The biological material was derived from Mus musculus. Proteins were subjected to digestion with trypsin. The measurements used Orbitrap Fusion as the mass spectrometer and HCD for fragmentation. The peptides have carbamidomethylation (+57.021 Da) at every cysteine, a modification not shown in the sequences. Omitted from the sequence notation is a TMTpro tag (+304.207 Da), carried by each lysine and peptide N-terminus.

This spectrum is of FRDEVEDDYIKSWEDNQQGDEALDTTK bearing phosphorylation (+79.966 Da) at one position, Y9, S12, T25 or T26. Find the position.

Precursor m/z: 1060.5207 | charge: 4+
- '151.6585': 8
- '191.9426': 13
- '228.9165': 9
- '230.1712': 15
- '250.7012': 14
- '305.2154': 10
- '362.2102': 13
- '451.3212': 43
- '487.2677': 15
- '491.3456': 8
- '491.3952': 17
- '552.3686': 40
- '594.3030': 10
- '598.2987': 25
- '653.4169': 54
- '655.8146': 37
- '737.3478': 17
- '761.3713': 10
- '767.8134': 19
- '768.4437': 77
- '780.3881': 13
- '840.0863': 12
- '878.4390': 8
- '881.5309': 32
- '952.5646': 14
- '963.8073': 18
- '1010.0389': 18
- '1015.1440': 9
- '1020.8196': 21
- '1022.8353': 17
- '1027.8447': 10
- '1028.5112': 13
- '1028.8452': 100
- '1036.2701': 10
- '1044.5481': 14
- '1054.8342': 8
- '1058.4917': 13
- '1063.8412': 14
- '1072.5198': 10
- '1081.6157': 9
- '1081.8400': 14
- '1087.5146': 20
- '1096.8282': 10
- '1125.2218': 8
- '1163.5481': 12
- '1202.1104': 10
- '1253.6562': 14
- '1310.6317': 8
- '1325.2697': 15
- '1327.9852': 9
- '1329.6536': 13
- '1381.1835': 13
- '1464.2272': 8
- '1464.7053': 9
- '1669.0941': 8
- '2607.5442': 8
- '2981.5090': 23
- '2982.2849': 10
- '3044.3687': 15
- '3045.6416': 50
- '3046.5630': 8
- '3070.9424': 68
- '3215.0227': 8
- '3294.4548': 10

S12 fits b9 2+ at 737.3478 and b11 2+ at 1010.0389; the alternative, Y9, fails to. The fragment evidence, y3 at 653.4169, y4 at 768.4437 and y5 at 881.5309, agrees with S12 but not with T25. The site that agrees with y2 at 552.3686, y3 at 653.4169 and y4 at 768.4437 is S12 and not T26. Answer: S12 (FRDEVEDDYIKS[+79.9663]WEDNQQGDEALDTTK).

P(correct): 99%
Annotated peaks: y1 at 451.3212, y2 at 552.3686, y3 at 653.4169, y4 at 768.4437, y5 at 881.5309, y6 at 952.5646, y7 at 1081.6157, y9 at 1253.6562, b3 2+ at 362.2102, b7 2+ at 598.2987, b8 at 1310.6317, b8 2+ at 655.8146, b9 2+ at 737.3478, b11 2+ at 1010.0389, b19 3+ at 1015.1440, b12-H3PO4 2+ at 1044.5481, b14-H3PO4 2+ at 1202.1104, tag ion at 305.2154